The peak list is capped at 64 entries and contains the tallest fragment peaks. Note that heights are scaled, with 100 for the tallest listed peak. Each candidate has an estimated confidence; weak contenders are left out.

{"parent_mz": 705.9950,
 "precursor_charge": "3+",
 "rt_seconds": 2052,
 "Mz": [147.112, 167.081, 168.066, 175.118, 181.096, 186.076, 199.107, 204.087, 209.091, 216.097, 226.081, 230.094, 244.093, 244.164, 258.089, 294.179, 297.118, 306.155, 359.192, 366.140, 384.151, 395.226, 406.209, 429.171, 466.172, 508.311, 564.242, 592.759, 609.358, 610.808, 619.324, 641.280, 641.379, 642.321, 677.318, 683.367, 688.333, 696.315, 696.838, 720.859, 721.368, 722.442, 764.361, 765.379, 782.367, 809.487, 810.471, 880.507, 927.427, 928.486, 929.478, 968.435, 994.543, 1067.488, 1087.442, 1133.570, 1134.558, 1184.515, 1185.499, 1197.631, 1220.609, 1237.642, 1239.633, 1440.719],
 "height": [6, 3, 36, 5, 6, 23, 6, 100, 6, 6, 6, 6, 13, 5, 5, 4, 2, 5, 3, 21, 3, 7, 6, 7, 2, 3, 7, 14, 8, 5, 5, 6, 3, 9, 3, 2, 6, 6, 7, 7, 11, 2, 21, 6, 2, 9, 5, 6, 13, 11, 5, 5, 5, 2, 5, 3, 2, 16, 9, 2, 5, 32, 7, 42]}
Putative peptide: NENASLTITFK, glycosylated (about 876 Da of glycan, composition uncertain), taking the precursor as the M+2 isotope peak [90%]
Precursor neutral mass: 2114.963 Da
Fragment matches: y1 147.11, HexNAc-2H2O 168.07, HexNAc-H2O 186.08, HexNAc 204.09, a2 216.10, b2-18 226.08, b2 244.09, y2 294.18, HexHexNAc 366.14, y3 395.23, b4 429.17, y4 508.31, y5 609.36, Y0^2+ 619.32, Y1^2+ 720.86, y6 722.44, y7 809.49, y8 880.51, b9-17 927.43, y9 994.54, Y0 1237.64, Y1 1440.72

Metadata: Species sampled: Psylliodes chrysocephalus. Whole bodies of four females pooled, urea/thiourea extraction, chloroform/methanol precipitation, trypsin digestion in RapiGest, C18 StageTip cleanup; nano-LC reversed phase on Q Exactive HF, data-dependent top-10 HCD, label-free quantification in MaxQuant. Recorded for this sample: material: whole body, adult females (pool of 4). For digestion, trypsin was used. Frag. method: HCD.